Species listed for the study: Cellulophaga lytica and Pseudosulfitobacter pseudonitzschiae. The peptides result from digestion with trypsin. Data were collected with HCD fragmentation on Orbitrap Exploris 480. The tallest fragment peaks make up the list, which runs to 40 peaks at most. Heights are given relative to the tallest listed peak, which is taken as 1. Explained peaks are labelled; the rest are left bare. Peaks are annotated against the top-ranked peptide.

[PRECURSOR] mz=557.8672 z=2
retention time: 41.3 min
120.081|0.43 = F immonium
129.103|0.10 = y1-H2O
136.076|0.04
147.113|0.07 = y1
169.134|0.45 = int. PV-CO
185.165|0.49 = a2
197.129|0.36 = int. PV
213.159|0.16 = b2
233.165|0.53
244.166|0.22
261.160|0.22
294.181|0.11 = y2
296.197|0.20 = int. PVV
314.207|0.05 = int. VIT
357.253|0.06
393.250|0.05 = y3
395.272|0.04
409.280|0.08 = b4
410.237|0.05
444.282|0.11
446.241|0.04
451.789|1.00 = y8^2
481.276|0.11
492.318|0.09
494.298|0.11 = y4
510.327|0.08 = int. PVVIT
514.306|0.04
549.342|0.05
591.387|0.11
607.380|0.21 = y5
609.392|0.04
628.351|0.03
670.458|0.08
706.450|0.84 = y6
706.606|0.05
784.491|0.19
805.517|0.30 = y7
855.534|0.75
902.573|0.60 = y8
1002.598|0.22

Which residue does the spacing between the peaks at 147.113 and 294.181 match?
The difference is 147.068, which corresponds to phenylalanine (F), residue mass 147.068.

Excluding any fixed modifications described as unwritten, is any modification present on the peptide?
No reportable modification.

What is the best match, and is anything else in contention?
  VLPVVITVFK, very high, 99%
Apparently also in the isolation window: LFANLLSLPK/2 at m/z 558.35, with y2 at 244.166, b2 at 261.160, y3 at 357.253, y4 at 444.282, b4 at 446.241, y7 at 784.491, y8 at 855.534, y9 at 1002.598